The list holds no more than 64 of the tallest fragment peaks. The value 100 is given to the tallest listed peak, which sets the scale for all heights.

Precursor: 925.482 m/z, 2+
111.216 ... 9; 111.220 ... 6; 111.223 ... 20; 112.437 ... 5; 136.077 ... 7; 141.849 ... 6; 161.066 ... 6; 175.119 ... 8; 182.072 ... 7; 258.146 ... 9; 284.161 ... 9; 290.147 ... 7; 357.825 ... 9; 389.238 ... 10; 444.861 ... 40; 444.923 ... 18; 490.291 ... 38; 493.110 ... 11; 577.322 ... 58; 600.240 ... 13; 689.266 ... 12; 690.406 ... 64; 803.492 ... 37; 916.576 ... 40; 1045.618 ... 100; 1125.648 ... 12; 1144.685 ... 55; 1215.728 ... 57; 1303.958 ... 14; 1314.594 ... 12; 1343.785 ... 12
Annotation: 258.146: y2-H2O | 389.238: y3 | 490.291: y4 | 577.322: y5 | 689.266: b7-NH3 | 690.406: y6 | 803.492: y7 | 916.576: y8 | 1045.618: y9 | 1144.685: y10 | 1215.728: y11 | 1343.785: y12
Peptide call: TSGNM[+15.9949]QAVELLLSTLEK (confident)
Modifications: oxidation on M5 | Monoisotopic mass: 1848.9503 Da | Bond coverage: 10 of 16 | From protein: Interferon-induced helicase C domain-containing protein 1 (IFIH1, Q9BYX4) | Measured neutral mass: 1848.949 Da

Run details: The sample is from Homo sapiens. MS/MS fragmentation: HCD.